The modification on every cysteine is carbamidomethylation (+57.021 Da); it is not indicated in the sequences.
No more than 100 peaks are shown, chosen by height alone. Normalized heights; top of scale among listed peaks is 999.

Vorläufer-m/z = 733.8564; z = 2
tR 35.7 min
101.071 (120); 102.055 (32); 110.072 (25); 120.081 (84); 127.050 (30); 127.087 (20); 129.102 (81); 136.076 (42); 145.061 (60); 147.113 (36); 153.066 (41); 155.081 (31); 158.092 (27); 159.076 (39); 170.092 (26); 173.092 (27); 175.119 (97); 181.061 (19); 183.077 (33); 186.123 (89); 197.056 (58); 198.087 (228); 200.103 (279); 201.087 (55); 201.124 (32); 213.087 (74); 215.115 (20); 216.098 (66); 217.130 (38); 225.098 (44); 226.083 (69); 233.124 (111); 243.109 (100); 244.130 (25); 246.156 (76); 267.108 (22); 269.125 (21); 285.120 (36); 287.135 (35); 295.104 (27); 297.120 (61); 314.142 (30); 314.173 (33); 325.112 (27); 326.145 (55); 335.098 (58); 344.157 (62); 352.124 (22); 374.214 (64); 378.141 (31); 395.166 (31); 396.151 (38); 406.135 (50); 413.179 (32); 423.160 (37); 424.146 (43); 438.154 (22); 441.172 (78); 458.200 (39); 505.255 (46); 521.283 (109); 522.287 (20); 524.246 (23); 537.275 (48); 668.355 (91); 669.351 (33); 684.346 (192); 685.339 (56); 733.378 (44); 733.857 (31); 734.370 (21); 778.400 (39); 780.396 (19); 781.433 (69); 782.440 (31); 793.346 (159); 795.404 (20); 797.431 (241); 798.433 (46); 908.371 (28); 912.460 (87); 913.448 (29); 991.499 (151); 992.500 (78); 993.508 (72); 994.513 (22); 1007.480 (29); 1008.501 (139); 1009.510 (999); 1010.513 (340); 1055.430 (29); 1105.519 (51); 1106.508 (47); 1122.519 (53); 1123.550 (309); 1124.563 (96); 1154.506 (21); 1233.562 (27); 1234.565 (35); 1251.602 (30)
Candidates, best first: no confident match
Observed mass: 1465.698 Da

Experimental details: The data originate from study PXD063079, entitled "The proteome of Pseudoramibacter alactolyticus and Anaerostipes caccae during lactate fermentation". The study covers Anaerostipes caccae and Pseudoramibacter alactolyticus. Sample details: material: cells; time: mid-exponential phase. Cleaved with trypsin. For these measurements the instrument was Q Exactive and fragmentation was done by HCD.